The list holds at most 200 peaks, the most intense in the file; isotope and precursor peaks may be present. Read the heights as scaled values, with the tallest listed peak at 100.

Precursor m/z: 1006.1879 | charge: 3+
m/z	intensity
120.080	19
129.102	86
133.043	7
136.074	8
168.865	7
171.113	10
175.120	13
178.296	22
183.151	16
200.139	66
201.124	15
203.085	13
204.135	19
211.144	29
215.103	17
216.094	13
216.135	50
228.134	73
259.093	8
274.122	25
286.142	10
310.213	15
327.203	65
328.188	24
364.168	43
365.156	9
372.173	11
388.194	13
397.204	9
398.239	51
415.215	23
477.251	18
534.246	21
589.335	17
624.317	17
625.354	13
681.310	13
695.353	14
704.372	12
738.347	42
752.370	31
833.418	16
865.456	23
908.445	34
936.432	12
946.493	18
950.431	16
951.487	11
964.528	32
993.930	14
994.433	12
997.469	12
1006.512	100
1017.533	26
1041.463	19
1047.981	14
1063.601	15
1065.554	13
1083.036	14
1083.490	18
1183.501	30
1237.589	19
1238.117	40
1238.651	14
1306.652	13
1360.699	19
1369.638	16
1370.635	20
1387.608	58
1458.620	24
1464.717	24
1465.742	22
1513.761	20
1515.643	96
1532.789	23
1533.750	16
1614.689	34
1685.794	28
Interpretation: VDLSKPLVATC(cam)GSGVTAC(cam)HVVLGAFLC(cam)GK
Confidence in the match: near certain
Competing matches: none
Formula: C131H218N36O39S3; Precursor error: +2.5 ppm; Backbone bonds with an ion: 15 of 28; Source protein: 3-mercaptopyruvate sulfurtransferase (Mpst, Q99J99); Taxon: Mus musculus; Measured neutral mass: 3015.542 Da; Residues whose order the peaks leave open: V1-D2, K5-V8, A9-V15, T16-A17, C18-H19, G28-K29
Assignments: y1-H2O = 129.102 | y3 = 364.168 | y18-NH3++ = 908.445 | y9 = 964.528 | y7 = 752.370 | b3 = 328.188 | y8 = 865.456 | y14 = 1532.789 | b4 = 415.215 | imm. F = 120.080 | y2 = 204.135 | y12 = 1360.699 | y4 = 477.251 | b2 = 215.103 | y5 = 624.317 | int PLV = 310.213 | y10 = 1063.601 | y21++ = 1083.036 | y6 = 695.353 | b4-H2O = 397.204 | imm. C(cam) = 133.043

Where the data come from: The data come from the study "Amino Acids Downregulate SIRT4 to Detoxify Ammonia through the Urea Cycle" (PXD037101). The sample was taken from Mus musculus. Proteins were cut into peptides with trypsin. MS/MS on Orbitrap Fusion Lumos, fragmentation by HCD.